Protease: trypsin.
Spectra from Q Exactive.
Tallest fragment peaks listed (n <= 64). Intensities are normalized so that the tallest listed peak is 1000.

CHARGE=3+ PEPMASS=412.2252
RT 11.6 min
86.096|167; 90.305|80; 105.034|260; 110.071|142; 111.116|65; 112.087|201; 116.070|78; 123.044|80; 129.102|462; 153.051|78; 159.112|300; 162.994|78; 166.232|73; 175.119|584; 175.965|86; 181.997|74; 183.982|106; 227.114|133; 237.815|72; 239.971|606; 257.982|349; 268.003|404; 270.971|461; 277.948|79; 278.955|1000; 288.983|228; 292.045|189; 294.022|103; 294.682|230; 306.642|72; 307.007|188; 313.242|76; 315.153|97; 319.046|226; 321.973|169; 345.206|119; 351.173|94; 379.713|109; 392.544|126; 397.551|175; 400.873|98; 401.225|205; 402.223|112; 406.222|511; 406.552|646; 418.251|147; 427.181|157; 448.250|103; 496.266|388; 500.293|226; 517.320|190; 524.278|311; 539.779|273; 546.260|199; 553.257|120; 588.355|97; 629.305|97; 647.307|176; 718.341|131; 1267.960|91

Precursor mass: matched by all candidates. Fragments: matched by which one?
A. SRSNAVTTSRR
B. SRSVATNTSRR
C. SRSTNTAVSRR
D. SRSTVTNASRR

It's C: SRSTNTAVSRR.

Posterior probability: 99%
Annotated peaks: [(406.552, "precursor-NH3³⁺"), (175.119, "y1"), (406.222, "precursor-H2O³⁺"), (496.266, "y9²⁺"), (294.682, "y5²⁺"), (500.293, "y4-NH3"), (401.225, "y3-NH3"), (112.087, "Imm-R-NH3"), (546.260, "b5"), (517.320, "y4"), (647.307, "b6"), (418.251, "y3"), (227.114, "b2-NH3"), (718.341, "b7"), (345.206, "y6²⁺"), (402.223, "y7²⁺"), (588.355, "y5"), (629.305, "b6-H2O"), (315.153, "b6-H2O²⁺")]